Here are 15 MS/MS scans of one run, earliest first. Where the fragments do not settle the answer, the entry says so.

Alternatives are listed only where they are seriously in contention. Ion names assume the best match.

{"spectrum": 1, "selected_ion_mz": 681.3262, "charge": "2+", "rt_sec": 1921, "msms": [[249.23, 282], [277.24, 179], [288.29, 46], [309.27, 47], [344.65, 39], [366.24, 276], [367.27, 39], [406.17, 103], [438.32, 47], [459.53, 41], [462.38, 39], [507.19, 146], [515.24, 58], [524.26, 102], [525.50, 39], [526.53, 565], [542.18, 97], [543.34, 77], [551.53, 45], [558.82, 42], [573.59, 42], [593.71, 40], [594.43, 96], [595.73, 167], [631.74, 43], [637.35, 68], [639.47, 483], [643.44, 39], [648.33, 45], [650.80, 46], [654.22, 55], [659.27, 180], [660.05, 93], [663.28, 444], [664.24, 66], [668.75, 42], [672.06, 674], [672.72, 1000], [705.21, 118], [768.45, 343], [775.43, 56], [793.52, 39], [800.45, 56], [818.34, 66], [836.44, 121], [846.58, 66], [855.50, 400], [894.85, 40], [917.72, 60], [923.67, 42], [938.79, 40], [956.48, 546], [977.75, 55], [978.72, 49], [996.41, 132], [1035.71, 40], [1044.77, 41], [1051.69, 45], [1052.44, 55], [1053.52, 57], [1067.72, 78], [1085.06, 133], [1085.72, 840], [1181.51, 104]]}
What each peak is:
- 249.23: a2
- 277.24: b2
- 309.27: y3
- 366.24: y4
- 367.27: y4 isotope
- 406.17: b3
- 507.19: b4
- 526.53: y5
- 594.43: b5
- 639.47: y6
- 672.72: prec-H2O++
- 705.21: b6-H2O
- 768.45: y7
- 818.34: b7-H2O
- 836.44: b7
- 855.50: y8
- 956.48: y9
- 996.41: b8
- 1053.52: b9
- 1085.72: y10
- 1181.51: b11
Top hit: YIETSELC[Carbamidomethyl]GGAR[Label:13C(6)] (99%)
Species: Mus musculus
Neutral mass: 1360.638 Da

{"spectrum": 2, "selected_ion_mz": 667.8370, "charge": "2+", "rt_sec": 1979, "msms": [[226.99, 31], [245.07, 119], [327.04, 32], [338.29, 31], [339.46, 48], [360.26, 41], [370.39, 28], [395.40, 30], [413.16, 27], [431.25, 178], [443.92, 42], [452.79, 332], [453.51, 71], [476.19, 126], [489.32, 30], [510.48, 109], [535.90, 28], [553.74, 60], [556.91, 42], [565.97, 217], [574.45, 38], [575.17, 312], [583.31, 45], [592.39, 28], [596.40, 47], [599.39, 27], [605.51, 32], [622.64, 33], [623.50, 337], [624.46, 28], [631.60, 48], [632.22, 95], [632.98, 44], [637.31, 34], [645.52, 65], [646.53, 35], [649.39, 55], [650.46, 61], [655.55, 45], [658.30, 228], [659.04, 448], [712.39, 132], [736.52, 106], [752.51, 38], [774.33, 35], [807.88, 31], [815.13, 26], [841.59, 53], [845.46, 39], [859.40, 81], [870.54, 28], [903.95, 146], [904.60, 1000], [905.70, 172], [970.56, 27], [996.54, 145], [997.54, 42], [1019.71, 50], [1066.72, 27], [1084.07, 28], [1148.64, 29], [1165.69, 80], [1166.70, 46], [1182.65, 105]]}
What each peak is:
- 413.16: b4-H2O
- 431.25: b4
- 452.79: y8++
- 476.19: y4
- 510.48: y9++
- 565.97: y10-H2O++
- 575.17: y10++
- 599.39: b6
- 605.51: y5-H2O
- 623.50: y5
- 624.46: y5 isotope
- 632.22: y11++
- 659.04: prec-H2O++
- 712.39: b7
- 736.52: y6
- 859.40: b8
- 904.60: y8
- 905.70: y8 isotope
- 996.54: b9
- 997.54: b9 isotope
- 1019.71: y9
- 1148.64: y10
- 1182.65: b11
Top hit: ADEDPALFHSVK[Label:13C(6)] (99%)
Species: Mus musculus
Neutral mass: 1333.659 Da

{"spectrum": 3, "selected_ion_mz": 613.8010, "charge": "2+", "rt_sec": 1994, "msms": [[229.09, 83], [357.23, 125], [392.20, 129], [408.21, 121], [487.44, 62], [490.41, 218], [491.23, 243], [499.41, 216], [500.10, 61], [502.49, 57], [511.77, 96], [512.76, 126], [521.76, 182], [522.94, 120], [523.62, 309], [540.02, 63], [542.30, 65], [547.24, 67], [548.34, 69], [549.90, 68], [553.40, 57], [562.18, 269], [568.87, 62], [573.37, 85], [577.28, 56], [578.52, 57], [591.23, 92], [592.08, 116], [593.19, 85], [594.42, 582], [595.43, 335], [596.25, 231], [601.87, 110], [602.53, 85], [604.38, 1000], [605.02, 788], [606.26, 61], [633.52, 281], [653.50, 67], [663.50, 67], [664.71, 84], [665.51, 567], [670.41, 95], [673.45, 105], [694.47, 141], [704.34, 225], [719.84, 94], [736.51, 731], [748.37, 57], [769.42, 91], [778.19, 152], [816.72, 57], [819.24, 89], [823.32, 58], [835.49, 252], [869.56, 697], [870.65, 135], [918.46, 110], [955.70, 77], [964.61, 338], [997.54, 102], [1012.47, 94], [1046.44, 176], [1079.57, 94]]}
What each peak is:
- 392.20: b3
- 408.21: y3
- 491.23: b4
- 548.34: y10++
- 562.18: b5
- 577.28: y5-NH3
- 594.42: y5
- 604.38: prec-H2O++
- 665.51: y6
- 704.34: b7
- 736.51: y7
- 835.49: y8
- 918.46: b9
- 964.61: y9
- 1046.44: b10
Top hit: MMEVAAADVQR[Label:13C(6)] (99%)
Species: Mus musculus
Neutral mass: 1225.587 Da

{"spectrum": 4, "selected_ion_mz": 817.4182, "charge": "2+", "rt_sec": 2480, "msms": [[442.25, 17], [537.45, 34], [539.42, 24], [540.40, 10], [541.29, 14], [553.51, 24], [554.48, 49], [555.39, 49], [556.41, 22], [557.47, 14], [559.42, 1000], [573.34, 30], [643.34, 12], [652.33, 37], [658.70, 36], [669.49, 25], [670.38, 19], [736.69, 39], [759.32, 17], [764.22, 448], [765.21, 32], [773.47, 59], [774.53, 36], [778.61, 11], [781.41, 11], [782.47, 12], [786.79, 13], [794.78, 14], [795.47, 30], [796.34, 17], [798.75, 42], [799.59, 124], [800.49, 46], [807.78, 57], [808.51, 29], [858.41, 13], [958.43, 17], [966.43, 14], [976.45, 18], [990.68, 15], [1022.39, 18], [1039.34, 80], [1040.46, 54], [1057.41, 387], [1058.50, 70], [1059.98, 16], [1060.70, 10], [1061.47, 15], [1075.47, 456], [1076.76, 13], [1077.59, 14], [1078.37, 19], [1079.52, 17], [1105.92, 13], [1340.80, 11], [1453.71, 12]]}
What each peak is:
- 553.51: y10++
- 559.42: y5
- 658.70: y6
- 808.51: prec-H2O++
- 1057.41: b10-H2O
- 1075.47: b10
Top hit: TLNEADC[Carbamidomethyl]ATVPPAIR[Label:13C(6)] (98%)
Species: Mus musculus
Neutral mass: 1632.822 Da

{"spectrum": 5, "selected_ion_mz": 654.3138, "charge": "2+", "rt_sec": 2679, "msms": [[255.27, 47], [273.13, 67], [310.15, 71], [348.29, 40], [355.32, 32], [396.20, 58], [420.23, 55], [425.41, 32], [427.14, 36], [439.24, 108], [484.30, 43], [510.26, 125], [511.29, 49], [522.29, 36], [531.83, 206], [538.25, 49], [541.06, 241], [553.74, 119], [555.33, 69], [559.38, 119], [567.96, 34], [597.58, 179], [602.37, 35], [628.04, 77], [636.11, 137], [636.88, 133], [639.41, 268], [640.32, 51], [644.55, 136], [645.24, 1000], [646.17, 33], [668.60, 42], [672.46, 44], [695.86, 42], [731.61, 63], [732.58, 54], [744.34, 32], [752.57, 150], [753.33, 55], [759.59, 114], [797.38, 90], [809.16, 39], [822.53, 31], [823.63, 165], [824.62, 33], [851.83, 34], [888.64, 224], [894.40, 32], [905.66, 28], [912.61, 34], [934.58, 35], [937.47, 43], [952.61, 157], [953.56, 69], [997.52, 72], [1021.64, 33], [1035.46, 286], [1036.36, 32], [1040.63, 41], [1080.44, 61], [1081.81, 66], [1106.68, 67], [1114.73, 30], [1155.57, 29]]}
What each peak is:
- 255.27: b3-H2O
- 273.13: b3
- 396.20: y3
- 420.23: b4
- 553.74: y9++
- 559.38: y4
- 597.58: y10++
- 636.11: b6
- 645.24: prec-H2O++
- 672.46: y5
- 759.59: y6
- 888.64: y7
- 894.40: b8-H2O
- 912.61: b8
- 1035.46: y8
- 1036.36: y8 isotope
- 1040.63: b9
- 1106.68: y9
- 1155.57: b10
Top hit: NSAFESLYQDK[Label:13C(6)] (99%)
Species: Mus musculus
Neutral mass: 1306.613 Da

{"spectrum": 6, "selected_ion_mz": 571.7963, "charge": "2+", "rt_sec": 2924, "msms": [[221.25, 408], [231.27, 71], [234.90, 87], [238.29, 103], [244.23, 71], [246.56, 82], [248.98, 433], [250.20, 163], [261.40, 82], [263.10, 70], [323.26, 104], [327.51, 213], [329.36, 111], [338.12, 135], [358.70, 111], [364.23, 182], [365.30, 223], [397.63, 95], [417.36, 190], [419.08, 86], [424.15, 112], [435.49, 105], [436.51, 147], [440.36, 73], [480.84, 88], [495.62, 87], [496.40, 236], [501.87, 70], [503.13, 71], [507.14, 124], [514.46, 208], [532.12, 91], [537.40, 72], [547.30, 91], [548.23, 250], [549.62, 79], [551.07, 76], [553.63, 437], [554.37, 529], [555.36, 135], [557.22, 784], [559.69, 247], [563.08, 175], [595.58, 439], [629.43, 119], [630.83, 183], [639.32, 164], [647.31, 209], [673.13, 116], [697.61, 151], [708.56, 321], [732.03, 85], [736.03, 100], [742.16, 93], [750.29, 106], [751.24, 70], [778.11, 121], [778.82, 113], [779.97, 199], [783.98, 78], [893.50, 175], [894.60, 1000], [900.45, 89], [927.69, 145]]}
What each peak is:
- 221.25: a2
- 231.27: b2-H2O
- 248.98: b2
- 364.23: b3
- 365.30: y3
- 417.36: b4-H2O
- 496.40: y4
- 548.23: b5
- 563.08: prec-H2O++
- 595.58: y5
- 629.43: b6-H2O
- 647.31: b6
- 708.56: y6
- 893.50: b8
- 894.60: y8
Top hit: TFDAIVMDPK[Label:13C(6)] (99%)
Species: Mus musculus
Neutral mass: 1141.578 Da

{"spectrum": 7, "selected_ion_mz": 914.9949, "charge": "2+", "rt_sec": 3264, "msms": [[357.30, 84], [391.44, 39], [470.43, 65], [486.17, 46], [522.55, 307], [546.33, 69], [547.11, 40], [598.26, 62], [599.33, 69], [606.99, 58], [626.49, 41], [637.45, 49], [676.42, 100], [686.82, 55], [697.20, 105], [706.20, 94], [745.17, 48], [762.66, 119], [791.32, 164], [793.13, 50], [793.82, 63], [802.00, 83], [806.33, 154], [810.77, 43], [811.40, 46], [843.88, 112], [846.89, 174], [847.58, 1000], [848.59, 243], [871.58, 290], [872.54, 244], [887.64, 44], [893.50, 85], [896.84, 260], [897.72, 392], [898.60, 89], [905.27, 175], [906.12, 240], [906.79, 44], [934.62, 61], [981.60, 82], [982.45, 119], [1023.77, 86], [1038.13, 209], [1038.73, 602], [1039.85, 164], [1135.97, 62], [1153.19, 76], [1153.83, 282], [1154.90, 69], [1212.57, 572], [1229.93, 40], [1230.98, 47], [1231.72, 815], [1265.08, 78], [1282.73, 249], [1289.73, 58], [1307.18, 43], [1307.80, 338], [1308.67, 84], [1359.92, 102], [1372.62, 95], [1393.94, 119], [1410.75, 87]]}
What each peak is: none
Top hit: unassigned
Neutral mass: 1827.975 Da

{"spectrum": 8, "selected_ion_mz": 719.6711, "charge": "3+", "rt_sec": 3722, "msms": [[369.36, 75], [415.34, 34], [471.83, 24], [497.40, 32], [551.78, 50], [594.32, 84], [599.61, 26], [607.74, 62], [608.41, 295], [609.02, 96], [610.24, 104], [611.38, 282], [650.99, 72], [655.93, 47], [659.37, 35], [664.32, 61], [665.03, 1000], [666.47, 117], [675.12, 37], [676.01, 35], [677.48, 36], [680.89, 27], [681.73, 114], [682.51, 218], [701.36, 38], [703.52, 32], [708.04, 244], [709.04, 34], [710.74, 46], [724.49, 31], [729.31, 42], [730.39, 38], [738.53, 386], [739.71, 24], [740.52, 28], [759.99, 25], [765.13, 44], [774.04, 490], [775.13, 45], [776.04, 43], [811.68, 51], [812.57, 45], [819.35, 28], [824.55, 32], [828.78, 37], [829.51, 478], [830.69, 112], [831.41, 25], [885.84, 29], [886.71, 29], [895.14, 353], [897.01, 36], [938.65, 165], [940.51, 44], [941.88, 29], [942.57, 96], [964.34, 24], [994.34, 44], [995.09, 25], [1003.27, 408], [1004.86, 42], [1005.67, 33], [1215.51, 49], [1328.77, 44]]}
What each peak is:
- 369.36: y3
- 415.34: y7++
- 471.83: y8++
- 497.40: y4
- 551.78: b9++
- 594.32: y5-NH3
- 608.41: b10++
- 610.24: y10++
- 611.38: y5
- 665.03: b11++
- 681.73: y17+++
- 682.51: y6
- 738.53: b12++
- 774.04: b13++
- 829.51: y7
- 830.69: y7 isotope
- 895.14: b15++
- 938.65: b16++
- 942.57: y8
- 1003.27: b17++
- 1215.51: b10
- 1328.77: b11
Top hit: DPNDHTVC[Carbamidomethyl]YLLFANQSEK[Label:13C(6)] (99%)
Species: Mus musculus
Neutral mass: 2155.991 Da

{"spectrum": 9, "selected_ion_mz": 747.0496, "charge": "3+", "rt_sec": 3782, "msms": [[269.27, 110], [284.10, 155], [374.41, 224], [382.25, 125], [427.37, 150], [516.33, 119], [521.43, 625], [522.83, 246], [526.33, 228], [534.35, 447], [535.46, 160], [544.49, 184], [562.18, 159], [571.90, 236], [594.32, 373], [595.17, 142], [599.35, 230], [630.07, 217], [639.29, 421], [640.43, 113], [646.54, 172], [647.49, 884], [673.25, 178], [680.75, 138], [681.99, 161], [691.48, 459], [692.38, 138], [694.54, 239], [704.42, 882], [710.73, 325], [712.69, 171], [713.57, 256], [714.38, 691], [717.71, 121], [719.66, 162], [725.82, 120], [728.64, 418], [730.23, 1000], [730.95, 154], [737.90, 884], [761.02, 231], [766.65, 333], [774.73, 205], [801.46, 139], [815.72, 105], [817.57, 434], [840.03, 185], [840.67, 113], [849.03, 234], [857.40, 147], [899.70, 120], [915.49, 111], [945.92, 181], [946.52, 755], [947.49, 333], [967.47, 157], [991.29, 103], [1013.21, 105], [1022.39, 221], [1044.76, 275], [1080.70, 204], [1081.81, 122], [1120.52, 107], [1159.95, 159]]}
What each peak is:
- 284.10: y2 or a3
- 516.33: y4-H2O
- 526.33: b5
- 534.35: y4
- 535.46: y4 isotope
- 639.29: b6
- 640.43: b6 isotope
- 647.49: b13++
- 681.99: y19+++
- 817.57: y7
- 857.40: y16++
- 946.52: y8
- 947.49: y8 isotope
- 967.47: b10
- 1022.39: y19++
- 1080.70: b11
- 1081.81: b11 isotope
Top hit: VPDVDISSPGINVEAPDIHMK[Label:13C(6)] (99%)
Species: Mus musculus
Neutral mass: 2238.127 Da

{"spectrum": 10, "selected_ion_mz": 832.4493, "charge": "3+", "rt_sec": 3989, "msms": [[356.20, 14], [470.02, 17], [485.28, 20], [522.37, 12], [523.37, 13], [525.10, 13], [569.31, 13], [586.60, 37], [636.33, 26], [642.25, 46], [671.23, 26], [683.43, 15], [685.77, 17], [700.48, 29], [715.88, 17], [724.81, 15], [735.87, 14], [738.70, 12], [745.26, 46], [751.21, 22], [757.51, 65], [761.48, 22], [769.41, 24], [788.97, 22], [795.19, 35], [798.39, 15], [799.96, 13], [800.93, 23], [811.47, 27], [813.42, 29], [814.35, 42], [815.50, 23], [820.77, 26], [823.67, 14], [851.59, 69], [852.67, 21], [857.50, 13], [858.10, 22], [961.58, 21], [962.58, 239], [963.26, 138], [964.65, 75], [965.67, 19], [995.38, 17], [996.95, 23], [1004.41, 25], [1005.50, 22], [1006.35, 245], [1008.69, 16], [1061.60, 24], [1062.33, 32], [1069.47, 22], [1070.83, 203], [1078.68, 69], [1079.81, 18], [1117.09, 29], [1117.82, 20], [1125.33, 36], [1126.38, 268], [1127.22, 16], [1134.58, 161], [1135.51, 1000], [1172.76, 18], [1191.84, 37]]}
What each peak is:
- 485.28: b4
- 757.51: y6
- 962.58: y17++
- 1006.35: y18++
- 1070.83: y19++
- 1126.38: y20-H2O++
- 1135.51: y20++
- 1191.84: y21++
Top hit: LIEESPIDEVVVTNTVPHELQK[Label:13C(6)] (99%)
Species: Mus musculus
Neutral mass: 2494.326 Da

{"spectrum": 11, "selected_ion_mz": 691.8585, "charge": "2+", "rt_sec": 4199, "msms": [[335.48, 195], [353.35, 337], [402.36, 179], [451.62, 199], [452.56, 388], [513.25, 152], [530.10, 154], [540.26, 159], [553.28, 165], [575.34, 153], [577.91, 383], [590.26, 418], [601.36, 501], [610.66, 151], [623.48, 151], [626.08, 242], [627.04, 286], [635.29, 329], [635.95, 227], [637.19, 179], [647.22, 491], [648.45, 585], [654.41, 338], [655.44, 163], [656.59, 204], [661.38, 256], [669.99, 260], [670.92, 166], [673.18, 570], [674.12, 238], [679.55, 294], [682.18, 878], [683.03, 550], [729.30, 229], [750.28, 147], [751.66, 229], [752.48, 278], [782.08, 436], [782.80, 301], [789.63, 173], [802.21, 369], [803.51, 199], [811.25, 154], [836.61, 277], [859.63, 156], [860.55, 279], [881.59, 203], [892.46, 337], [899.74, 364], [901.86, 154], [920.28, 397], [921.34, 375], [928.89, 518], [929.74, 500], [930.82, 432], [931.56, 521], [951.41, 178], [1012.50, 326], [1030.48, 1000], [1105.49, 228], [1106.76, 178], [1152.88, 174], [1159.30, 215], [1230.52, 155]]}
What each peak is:
- 353.35: y3
- 452.56: y4
- 601.36: b6
- 654.41: y6
- 655.44: y6 isotope
- 729.30: b7
- 860.55: b8
- 881.59: y8
- 931.56: b9
- 1012.50: y9
- 1030.48: b10
- 1230.52: b12
Top hit: GALEMVQMAVEAK[Label:13C(6)] (99%)
Species: Mus musculus
Neutral mass: 1381.702 Da

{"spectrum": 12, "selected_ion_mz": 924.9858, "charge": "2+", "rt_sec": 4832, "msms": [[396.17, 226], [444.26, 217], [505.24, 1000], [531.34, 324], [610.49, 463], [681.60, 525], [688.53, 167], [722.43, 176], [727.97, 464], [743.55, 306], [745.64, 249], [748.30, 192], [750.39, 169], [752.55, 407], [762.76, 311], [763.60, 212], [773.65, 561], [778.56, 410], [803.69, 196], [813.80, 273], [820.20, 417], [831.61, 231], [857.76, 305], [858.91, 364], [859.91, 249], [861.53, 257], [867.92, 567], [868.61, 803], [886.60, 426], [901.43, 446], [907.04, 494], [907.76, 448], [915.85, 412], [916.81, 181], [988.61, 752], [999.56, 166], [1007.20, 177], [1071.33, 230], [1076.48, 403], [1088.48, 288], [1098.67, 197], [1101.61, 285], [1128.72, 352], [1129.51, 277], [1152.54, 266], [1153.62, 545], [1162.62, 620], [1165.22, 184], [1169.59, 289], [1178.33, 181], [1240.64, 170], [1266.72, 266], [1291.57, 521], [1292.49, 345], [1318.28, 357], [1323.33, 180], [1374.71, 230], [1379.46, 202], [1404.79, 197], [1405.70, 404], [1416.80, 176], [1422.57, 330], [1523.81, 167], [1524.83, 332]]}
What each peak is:
- 743.55: y7
- 748.30: b7
- 861.53: b8
- 901.43: y9
- 915.85: prec-H2O++
- 988.61: y10
- 1088.48: b11-H2O
- 1101.61: y11
- 1416.80: y14
Top hit: VYVADSLISSAGEGLFSK[Label:13C(6)] (70%)
Neutral mass: 1847.957 Da

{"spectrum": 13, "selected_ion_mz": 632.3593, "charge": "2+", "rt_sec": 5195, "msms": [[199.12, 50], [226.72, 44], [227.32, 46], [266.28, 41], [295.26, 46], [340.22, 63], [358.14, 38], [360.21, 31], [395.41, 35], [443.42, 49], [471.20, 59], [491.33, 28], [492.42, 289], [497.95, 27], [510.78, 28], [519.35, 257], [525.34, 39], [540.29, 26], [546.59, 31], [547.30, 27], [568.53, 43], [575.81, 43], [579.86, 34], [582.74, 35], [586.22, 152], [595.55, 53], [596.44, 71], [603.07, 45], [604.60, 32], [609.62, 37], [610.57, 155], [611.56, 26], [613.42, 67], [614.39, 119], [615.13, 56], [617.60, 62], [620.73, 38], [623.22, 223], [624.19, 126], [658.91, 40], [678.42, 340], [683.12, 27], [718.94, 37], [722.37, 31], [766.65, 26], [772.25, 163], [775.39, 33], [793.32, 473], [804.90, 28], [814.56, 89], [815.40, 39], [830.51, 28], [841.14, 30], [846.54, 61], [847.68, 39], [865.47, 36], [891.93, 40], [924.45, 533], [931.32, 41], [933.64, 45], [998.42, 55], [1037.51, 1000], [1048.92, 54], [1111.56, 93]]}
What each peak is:
- 199.12: a2
- 227.32: b2
- 266.28: y2
- 340.22: b3
- 395.41: y3
- 443.42: a4
- 471.20: b4
- 492.42: y4
- 519.35: y8++
- 586.22: b5
- 623.22: prec-H2O++
- 678.42: y5
- 772.25: b6
- 775.39: y6-H2O
- 793.32: y6
- 924.45: y7
- 998.42: b8
- 1037.51: y8
- 1111.56: b9
Top hit: LLLMDWPELK[Label:13C(6)] (99%)
Species: Mus musculus
Neutral mass: 1262.704 Da

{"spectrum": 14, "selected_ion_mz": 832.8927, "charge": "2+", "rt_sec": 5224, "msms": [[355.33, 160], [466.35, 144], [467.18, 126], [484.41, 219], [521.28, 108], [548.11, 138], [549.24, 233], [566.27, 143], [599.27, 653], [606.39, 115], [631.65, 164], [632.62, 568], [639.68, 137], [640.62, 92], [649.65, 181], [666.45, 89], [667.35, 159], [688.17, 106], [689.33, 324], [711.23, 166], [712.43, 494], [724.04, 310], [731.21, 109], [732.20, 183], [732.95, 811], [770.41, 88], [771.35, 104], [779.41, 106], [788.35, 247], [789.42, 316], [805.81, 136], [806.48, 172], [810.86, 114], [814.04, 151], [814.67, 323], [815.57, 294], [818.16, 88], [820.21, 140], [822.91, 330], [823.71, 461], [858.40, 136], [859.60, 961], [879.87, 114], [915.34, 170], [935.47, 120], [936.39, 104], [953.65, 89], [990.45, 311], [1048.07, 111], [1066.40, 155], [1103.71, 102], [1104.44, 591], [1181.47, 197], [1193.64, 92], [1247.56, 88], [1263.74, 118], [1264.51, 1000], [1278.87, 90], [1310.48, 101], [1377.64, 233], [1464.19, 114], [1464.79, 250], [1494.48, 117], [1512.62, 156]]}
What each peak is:
- 355.33: y3
- 466.35: y4-H2O
- 484.41: y4
- 599.27: y5
- 632.62: y10++
- 689.33: y11++
- 712.43: y6
- 732.95: y12++
- 788.35: b7-H2O
- 789.42: y13++
- 806.48: b7
- 823.71: prec-H2O++
- 859.60: y7
- 935.47: b8-H2O
- 990.45: y8
- 1066.40: b9
- 1104.44: y9
- 1181.47: b10
- 1247.56: y10-NH3
- 1264.51: y10
- 1310.48: b11
- 1377.64: y11
- 1464.79: y12
- 1512.62: b13
Top hit: SLSLC[Carbamidomethyl]NMFLDEMAK[Label:13C(6)] (99%)
Species: Mus musculus
Neutral mass: 1663.771 Da

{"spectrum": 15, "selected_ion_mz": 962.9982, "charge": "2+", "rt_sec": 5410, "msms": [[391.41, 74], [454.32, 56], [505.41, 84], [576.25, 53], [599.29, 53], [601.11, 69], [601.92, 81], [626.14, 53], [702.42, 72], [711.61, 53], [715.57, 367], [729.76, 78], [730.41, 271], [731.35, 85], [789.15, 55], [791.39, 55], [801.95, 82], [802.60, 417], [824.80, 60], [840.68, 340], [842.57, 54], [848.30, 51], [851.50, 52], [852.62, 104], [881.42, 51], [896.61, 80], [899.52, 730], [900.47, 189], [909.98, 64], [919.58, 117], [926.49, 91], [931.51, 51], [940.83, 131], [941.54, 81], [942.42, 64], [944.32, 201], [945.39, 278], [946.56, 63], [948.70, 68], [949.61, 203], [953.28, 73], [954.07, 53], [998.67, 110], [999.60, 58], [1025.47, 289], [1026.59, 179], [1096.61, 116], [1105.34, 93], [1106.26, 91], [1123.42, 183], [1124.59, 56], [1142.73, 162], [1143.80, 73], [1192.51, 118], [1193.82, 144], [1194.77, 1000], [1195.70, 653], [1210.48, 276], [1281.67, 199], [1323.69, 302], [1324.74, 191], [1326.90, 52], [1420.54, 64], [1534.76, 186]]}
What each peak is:
- 391.41: y3
- 505.41: y4
- 626.14: b6-H2O
- 715.57: y6
- 802.60: y7
- 931.51: y8-H2O
- 949.61: y8
- 1096.61: y9
- 1123.42: b10
- 1124.59: b10 isotope
- 1192.51: b11-H2O
- 1210.48: b11 or y10
- 1281.67: y11
- 1420.54: b13
- 1534.76: b14
Top hit: ATENDIANFFSPLNPIR[Label:13C(6)] (99%)
Species: Mus musculus
Neutral mass: 1923.982 Da

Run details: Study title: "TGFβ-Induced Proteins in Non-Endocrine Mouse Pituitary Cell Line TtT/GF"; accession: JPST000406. The sample originates from Mus musculus. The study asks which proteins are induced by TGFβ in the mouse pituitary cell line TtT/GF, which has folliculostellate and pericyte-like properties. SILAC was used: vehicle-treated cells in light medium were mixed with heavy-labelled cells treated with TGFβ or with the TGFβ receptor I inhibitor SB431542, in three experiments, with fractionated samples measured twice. Sample details: strain: TtT/GF; material: cultured cells; silac mix: vehicle (light) and SB431542 TGFβ receptor I inhibitor (heavy); fraction: fraction 4. The proteins were cleaved with trypsin. Tandem mass spectra were obtained on LTQ Orbitrap. Low-resolution MS/MS; allow 0.5 m/z on fragment masses.